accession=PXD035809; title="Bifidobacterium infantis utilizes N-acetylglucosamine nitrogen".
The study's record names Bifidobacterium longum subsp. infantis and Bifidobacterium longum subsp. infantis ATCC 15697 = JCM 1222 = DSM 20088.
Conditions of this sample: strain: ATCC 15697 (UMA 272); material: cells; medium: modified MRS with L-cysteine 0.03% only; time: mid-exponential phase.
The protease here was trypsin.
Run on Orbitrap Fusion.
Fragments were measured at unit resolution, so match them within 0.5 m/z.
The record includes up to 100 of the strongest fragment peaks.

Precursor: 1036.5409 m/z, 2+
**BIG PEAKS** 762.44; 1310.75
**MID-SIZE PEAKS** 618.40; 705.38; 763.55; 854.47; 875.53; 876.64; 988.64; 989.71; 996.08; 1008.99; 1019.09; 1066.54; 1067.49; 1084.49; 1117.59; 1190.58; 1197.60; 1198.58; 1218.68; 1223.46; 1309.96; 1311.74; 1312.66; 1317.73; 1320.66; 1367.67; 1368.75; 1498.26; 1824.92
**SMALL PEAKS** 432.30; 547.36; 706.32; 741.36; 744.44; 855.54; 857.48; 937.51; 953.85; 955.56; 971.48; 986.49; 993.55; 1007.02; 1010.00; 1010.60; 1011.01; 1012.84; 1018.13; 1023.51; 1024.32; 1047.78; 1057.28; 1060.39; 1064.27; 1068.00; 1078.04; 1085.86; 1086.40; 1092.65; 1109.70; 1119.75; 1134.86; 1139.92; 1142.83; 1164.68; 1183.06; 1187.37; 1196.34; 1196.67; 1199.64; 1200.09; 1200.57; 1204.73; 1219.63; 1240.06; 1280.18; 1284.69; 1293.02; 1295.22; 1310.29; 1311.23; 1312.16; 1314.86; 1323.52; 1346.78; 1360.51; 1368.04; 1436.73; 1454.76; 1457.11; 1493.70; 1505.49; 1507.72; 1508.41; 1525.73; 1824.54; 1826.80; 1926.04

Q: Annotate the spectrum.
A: y8+ (762.44); b12+ (1310.75); b11+ (1197.60); y8+ 13C (763.55); y9+ (875.53); y10+ (988.64); b10-H2O+ (1066.54); y7+ (705.38); b11+ 13C (1198.58); y10+ 13C (989.71); b8+ (854.47); b13+ (1367.67); y9+ 13C (876.64); b10+ (1084.49); y11+ (1117.59); b18+ (1824.92); y6+ (618.40); y12+ (1218.68); b7+ (741.36); y5+ (547.36); b15+ (1525.73); y12+ 13C (1219.63); b14+ (1454.76); y9-H2O+ (857.48); b15-H2O+ (1507.72); b19+ (1926.04); b9-H2O+ (937.51); y8-H2O+ (744.44); b8+ 13C (855.54); y4+ (432.30); b9+ (955.56); b14-H2O+ (1436.73); y7+ 13C (706.32); y10-NH3+ (971.48)

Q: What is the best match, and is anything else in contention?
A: (-17.03)-QASITQELTEIIGSADALTK (confidence 99%)

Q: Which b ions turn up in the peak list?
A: b7, b8, b9, b10, b11, b12, b13, b14, b15, b18 and b19.

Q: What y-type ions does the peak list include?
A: y4, y5, y6, y7, y8, y9, y10, y11 and y12.

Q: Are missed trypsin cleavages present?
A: Missed cleavages: none.

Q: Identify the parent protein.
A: ATP synthase gamma chain (atpG, B7GTZ2, Bifidobacterium longum), residues 285 to 304.